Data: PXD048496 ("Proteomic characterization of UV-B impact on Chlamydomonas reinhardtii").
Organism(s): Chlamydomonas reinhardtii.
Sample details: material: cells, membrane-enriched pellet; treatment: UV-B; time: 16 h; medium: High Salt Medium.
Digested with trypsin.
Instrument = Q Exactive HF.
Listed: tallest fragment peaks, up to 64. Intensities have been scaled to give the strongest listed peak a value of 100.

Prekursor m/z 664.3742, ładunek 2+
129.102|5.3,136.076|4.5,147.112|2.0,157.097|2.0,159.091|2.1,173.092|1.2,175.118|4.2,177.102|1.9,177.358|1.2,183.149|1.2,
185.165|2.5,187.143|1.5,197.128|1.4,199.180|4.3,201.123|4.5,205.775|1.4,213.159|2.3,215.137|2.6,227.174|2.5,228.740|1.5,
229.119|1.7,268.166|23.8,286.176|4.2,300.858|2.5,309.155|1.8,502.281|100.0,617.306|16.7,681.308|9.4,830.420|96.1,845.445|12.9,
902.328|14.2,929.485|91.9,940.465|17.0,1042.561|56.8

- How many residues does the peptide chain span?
  12 residues in total.

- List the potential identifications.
  ATLLVNVDPVMR (prob. 0.99)

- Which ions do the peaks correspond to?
  b2 at 173.092, y1 at 175.118, internal LV-CO at 185.165, internal TL-CO at 187.143, internal PV at 197.128, internal LL-CO at 199.180, internal LV at 213.159, internal TL at 215.137, internal LL at 227.174, b3-H2O at 268.166, b3 at 286.176, y4 at 502.281, y5 at 617.306, y7 at 830.420, y8 at 929.485, y9 at 1042.561

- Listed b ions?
  b2 and b3.